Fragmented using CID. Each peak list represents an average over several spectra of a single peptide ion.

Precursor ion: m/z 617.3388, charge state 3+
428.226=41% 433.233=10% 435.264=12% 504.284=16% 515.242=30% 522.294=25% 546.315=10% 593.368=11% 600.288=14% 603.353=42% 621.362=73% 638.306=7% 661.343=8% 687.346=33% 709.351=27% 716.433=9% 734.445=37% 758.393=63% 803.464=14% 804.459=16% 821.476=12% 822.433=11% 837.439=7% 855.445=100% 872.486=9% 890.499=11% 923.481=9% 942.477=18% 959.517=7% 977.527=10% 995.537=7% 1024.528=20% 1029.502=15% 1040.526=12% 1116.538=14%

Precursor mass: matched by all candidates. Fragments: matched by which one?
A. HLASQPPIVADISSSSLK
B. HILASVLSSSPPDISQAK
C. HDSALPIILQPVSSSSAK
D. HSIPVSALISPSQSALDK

(B)

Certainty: very high, 99%
Marked peaks: 433.233 -> y_4, 546.315 -> y_5, 661.343 -> y_6, 758.393 -> y_7, 855.445 -> y_8, 428.226 -> y_8++, 942.477 -> y_9, 1029.502 -> y_10, 1116.538 -> y_11, 435.264 -> b_4, 522.294 -> b_5, 621.362 -> b_6, 734.445 -> b_7, 821.476 -> b_8, 995.537 -> b_10, 837.439 -> y_8-H2O, 504.284 -> b_5-H2O, 603.353 -> b_6-H2O, 716.433 -> b_7-H2O, 803.464 -> b_8-H2O, 890.499 -> b_9-H2O, 977.527 -> b_10-H2O, 593.368 -> a_6, 638.306 -> PPDISQ internal